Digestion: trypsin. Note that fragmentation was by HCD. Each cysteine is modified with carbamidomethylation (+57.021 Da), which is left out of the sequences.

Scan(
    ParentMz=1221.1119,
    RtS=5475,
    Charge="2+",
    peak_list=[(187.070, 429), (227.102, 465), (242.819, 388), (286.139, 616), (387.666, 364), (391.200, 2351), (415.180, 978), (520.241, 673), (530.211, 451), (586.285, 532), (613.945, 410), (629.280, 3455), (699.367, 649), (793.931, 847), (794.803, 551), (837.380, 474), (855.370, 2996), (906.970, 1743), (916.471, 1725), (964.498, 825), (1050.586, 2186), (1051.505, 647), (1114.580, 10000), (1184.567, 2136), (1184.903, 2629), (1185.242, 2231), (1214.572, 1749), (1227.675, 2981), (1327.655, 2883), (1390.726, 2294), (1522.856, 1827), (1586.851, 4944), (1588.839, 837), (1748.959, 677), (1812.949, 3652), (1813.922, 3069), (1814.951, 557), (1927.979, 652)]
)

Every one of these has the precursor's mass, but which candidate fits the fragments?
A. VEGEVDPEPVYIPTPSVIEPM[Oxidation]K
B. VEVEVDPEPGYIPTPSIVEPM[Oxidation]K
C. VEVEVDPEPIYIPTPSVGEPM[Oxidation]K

A fits best. Matched b and y ions stand at 19 for A, 9 for B and 2 for C.

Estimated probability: 99%
Peak assignments:
mz,ion
391.200,y3
520.241,y4
916.471,y8
1114.580,y10
1227.675,y11
1390.726,y12
1586.851,y14
793.931,y14++
1812.949,y16
906.970,y16++
1927.979,y17
964.498,y17++
286.139,b3
415.180,b4
629.280,b6
855.370,b8
1051.505,b10
1214.572,b11
1327.655,b12
1050.586,y10-CH4SO
1522.856,y14-CH4SO
1748.959,y16-CH4SO
187.070,EG internal
227.102,PE internal
586.285,PEPVY internal
699.367,PEPVYI internal